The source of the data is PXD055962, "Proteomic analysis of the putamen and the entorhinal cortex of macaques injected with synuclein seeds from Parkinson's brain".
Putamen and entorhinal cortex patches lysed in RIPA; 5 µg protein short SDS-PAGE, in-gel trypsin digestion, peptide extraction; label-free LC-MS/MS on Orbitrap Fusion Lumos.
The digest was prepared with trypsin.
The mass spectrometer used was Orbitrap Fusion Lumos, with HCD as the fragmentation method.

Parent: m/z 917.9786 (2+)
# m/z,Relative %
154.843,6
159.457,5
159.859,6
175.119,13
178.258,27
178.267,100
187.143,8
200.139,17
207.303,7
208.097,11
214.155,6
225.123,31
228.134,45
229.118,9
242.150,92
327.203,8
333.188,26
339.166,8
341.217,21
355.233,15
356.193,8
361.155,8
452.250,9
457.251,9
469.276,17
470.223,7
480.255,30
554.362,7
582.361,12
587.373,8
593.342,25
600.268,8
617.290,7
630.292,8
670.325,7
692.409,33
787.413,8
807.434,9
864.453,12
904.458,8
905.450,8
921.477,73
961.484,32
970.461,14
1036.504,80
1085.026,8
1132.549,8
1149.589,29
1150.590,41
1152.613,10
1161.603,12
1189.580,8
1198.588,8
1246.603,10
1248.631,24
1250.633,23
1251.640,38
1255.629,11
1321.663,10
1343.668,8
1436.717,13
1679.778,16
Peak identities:
175.119 y1+
333.188 y3+
904.458 y8+
961.484 y9+
1161.603 y11+
1248.631 y12+
361.155 b4+
Possible identities:
  GMTALLSSLGAQC(cam)VIASR - 90%
Elemental formula: C76H135N23O25S2 | Calculated monoisotopic mass: 1833.9441 Da | Mass error: -0.8 ppm | Protein: 2,4-dienoyl-CoA reductase [(3E)-enoyl-CoA-producing], mitochondrial (DECR1, A0A2I3LF10) | Position in protein: 203-220 | Neutral mass: 1833.943 Da
Likely co-fragmented peptide: LQLNIVEMKDENATLDGGDVLFTGR, charge 3, m/z 916.80; its peaks: b2+ 242.150, b3+ 355.233, b4+ 469.276, y4+ 480.255, b5+ 582.361, y5+ 593.342, y6+ 692.409, y7+ 807.434, y8+ 864.453, y9+ 921.477, y10+ 1036.504, y11+ 1149.589, y12+ 1250.633, y16+ 1679.778